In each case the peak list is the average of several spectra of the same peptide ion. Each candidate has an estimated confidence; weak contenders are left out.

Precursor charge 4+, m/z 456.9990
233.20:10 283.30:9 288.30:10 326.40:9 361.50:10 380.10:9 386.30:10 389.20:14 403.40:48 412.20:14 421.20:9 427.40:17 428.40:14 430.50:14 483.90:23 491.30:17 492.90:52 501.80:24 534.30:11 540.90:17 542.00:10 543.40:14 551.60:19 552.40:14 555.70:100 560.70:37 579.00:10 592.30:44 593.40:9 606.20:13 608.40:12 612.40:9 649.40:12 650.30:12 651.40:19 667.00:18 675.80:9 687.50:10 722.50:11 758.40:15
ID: KYFPDATILALTTNEK [high]
Calculated monoisotopic mass: 1823.9669 Da; Matched intensity: 35%; Backbone bonds with an ion: 6 of 15; Protein match: Pyruvate kinase I (pykF, P0AD61); Species: Escherichia coli
Ion assignments: 326.40 b(5)++ | 412.20 b(7)++ | 421.20 b(3)-H2O+ | 491.30 y(4)+ | 492.90 y(9)-H2O++ | 501.80 y(9)++ | 560.70 b(10)++ | 592.30 y(5)+ | 593.40 y(5)+ isotope | 651.40 b(5)+ | 722.50 b(6)+ | 758.40 y(7)-H2O+ or y(14)-H2O++

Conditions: Sample from Escherichia coli. Spectra were acquired by CID fragmentation. Low-resolution MS/MS; allow 0.5 m/z on fragment masses.